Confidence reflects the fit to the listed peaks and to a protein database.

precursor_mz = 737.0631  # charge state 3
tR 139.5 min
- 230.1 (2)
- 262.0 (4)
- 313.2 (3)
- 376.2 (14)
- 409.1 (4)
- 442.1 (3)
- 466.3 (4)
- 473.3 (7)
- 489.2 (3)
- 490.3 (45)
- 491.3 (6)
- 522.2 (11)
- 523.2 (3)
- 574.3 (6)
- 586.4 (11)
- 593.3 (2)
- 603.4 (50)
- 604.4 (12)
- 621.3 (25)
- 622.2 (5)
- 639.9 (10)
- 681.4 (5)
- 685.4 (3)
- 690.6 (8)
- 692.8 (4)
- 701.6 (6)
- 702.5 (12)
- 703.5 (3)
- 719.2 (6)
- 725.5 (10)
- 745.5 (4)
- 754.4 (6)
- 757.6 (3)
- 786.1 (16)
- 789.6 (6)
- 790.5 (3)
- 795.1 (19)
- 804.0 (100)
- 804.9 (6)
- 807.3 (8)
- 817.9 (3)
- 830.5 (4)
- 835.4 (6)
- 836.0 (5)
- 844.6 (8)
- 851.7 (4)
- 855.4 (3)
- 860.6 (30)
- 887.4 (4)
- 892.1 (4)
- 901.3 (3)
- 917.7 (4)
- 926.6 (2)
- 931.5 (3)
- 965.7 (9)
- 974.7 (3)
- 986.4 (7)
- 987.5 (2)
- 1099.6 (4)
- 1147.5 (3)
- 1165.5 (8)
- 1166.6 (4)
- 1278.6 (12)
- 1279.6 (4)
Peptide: NM[Oxidation]FLVGEGDSVITQVLNK[TMT6plex]
Confidence: almost certain
Modified residues: oxidation on M2 and a TMT 6/10/11-plex tag on K18 | Backbone bonds with an ion: 12 of 17 | Source protein: PC4 and SFRS1-interacting protein (PSIP1, O75475) | Protein positions: 425-442 | Order not fixed by the main ion series: N1-M2, G6-E7, G8-V11
What each peak is:
262.0 → b2
376.2 → y1
409.1 → b3
466.3 → y6++
473.3 → y2-NH3
490.3 → y2
491.3 → y2 isotope
522.2 → b4
523.2 → b4 isotope
574.3 → b11-H2O++
586.4 → y3-NH3
593.3 → a5
603.4 → y3
604.4 → y3 isotope
621.3 → b5
622.2 → b5 isotope
639.9 → b12++
685.4 → y4-NH3
690.6 → b13++
702.5 → y4
703.5 → y4 isotope
754.4 → b14++
786.1 → y13-H2O++
795.1 → y13++ or b15-H2O++
804.0 → b15++
807.3 → b7
830.5 → y5
844.6 → y14++
860.6 → b16++
931.5 → y6
965.7 → y16-H2O++
974.7 → y16++
1165.5 → b11
1166.6 → b11 isotope
1278.6 → b12
1279.6 → b12 isotope

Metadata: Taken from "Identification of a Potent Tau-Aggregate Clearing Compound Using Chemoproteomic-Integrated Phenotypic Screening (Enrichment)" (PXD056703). Source organism: Homo sapiens. Sample conditions: strain: SH-SY5Y; material: cell lysate; extract: streptavidin enrichment of probe-labelled proteins. For digestion, trypsin was used. Spectra were recorded on Orbitrap Fusion Lumos using CID fragmentation. Fragment masses are of low resolution, good to about 0.5 m/z.